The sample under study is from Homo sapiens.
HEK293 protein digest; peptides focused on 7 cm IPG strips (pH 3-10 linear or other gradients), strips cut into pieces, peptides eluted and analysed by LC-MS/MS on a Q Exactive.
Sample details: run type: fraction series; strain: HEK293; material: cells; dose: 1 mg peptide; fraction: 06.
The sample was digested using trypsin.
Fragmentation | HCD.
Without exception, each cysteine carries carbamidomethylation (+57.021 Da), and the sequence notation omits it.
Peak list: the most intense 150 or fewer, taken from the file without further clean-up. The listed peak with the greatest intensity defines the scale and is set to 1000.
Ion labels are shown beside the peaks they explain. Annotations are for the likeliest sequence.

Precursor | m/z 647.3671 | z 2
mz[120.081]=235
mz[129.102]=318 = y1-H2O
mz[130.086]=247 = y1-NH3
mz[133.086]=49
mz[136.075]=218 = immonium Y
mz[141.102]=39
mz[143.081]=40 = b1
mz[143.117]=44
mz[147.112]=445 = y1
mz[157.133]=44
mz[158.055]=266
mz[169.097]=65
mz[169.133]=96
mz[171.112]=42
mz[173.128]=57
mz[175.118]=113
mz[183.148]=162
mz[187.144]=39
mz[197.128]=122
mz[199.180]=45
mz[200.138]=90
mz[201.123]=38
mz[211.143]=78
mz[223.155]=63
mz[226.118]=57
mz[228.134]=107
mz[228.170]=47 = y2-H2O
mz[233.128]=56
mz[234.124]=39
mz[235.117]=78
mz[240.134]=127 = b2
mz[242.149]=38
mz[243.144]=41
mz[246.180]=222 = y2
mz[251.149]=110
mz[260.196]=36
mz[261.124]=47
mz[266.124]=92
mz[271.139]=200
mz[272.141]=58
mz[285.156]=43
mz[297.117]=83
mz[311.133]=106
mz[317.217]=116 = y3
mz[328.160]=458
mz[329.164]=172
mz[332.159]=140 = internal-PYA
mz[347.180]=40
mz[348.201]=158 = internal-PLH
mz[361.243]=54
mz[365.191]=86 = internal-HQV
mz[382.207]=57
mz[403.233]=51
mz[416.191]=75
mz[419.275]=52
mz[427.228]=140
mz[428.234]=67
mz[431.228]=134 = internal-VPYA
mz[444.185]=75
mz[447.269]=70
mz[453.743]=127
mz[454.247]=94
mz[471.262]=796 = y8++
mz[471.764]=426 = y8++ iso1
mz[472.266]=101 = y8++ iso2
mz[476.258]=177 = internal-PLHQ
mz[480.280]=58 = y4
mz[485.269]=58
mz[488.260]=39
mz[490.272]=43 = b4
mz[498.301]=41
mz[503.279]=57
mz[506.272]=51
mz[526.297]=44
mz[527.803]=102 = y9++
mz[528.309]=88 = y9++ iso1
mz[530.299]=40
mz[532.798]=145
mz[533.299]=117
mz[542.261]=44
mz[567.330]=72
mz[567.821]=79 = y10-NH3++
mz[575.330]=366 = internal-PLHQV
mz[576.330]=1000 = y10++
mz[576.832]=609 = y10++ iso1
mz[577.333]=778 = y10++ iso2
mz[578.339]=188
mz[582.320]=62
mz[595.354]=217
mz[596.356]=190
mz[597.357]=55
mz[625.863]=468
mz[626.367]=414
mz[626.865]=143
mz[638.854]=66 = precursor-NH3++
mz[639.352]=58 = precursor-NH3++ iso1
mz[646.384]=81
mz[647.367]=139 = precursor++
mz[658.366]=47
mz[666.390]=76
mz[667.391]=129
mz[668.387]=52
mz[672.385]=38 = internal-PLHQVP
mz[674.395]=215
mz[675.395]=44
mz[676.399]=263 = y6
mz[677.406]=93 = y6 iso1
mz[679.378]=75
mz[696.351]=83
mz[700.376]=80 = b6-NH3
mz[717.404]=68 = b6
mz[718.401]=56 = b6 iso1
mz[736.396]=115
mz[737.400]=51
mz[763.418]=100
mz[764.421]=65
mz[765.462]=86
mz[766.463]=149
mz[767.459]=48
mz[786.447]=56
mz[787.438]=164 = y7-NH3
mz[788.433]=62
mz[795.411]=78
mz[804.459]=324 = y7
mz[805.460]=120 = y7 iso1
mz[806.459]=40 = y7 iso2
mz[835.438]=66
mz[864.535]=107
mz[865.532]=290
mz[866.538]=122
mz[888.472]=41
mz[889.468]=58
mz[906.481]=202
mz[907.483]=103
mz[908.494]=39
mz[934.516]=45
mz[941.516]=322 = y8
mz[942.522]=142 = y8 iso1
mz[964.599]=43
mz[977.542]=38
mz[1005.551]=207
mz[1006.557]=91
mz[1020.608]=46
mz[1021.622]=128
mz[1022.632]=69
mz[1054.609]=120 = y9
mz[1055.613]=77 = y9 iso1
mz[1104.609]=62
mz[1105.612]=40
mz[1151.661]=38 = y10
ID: [Carbamyl]-VPLHQVPYAVK [firm, 99%]
Modified residues: carbamylation on the N-terminus | Chemical formula: C61H96N16O15 | Theoretical neutral mass: 1292.7241 Da | Precursor mass error: -3.4 ppm | Cleavages seen: 10 of 10 | Protein's organism: Homo sapiens | Order not fixed by the main ion series: none